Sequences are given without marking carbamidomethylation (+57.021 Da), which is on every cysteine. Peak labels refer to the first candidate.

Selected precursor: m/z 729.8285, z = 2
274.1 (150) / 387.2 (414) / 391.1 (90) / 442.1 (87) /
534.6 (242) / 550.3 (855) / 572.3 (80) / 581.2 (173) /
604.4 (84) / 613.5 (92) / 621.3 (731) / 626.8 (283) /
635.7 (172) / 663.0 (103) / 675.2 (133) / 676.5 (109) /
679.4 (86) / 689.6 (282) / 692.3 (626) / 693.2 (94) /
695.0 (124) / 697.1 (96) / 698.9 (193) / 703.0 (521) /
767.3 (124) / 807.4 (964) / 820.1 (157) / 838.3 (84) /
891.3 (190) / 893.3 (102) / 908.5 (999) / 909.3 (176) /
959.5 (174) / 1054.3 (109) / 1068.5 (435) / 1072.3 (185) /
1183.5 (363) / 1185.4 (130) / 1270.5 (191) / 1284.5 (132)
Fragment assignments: 908.5 [y8], 807.4 [y7], 550.3 [y4], 621.3 [y5], 692.3 [y6], 1068.5 [y9], 387.2 [y3], 1183.5 [y10], 626.8 [y11-H2O^2], 534.6 [y9^2], 1270.5 [y11], 891.3 [b9-H2O or y8-NH3], 1072.3 [b10], 909.3 [b9], 635.7 [y11^2], 274.1 [y2], 1284.5 [b12], 1185.4 [b11], 767.3 [b7], 1054.3 [b10-H2O], 693.2 [y6 M+1], 391.1 [b4], 679.4 [y12^2], 838.3 [b8]
Top candidate: TSSDCTDAAYIVR
Estimated probability: 99%
Modified residues: only the fixed ones; Monoisotopic mass: 1457.6457 Da; Precursor mass error: -2.2 ppm; Share of listed intensity explained: 76%; Bonds covered: 12 of 12; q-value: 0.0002

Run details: The study covers Mus musculus and Rattus norvegicus. Sample details: material: brain membrane fraction; treatment: affinity purification with anti-NRX1A; method: Orbitrap Elite, CID top10. Cleaved with trypsin. Ions fragmented via CID. Fragment masses are of low resolution, good to about 0.5 m/z.